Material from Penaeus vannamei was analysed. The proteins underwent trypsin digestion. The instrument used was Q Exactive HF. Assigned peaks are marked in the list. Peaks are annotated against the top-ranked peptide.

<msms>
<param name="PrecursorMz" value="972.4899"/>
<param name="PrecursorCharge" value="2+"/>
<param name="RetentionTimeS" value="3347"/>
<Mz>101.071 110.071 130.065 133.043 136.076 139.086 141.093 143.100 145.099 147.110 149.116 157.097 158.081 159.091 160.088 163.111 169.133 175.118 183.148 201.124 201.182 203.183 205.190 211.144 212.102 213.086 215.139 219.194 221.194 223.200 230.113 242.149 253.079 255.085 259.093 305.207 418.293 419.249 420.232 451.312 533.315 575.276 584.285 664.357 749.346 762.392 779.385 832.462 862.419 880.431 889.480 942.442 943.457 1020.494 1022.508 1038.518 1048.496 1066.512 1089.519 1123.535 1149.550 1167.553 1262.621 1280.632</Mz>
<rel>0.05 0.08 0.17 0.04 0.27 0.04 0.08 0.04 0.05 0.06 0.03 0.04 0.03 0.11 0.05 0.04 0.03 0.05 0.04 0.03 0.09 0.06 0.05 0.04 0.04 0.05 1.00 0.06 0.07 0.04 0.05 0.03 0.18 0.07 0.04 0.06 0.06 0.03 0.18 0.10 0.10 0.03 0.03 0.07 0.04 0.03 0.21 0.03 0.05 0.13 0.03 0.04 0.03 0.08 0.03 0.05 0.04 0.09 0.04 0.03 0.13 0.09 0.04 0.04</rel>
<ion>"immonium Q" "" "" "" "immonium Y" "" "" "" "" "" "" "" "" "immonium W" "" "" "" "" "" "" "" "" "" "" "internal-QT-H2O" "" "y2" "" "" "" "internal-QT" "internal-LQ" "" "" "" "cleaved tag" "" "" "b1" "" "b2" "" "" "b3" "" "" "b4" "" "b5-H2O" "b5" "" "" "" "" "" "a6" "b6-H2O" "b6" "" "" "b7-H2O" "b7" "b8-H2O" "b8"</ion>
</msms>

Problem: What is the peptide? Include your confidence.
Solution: [iTRAQ8plex]-DIMDTWTLQTGYPV
Certainty: 0.99

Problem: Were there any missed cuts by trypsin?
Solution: No.

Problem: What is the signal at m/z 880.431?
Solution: The peak at m/z 880.431 is b5: the first 5 residues (DIMDT), charge 1+.

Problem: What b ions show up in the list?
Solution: b1, b2, b3, b4, b5, b6, b7 and b8.

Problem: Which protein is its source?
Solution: Putative aminopeptidase N-like (C7M84_014560, A0A3R7M511), residues 514 to 527.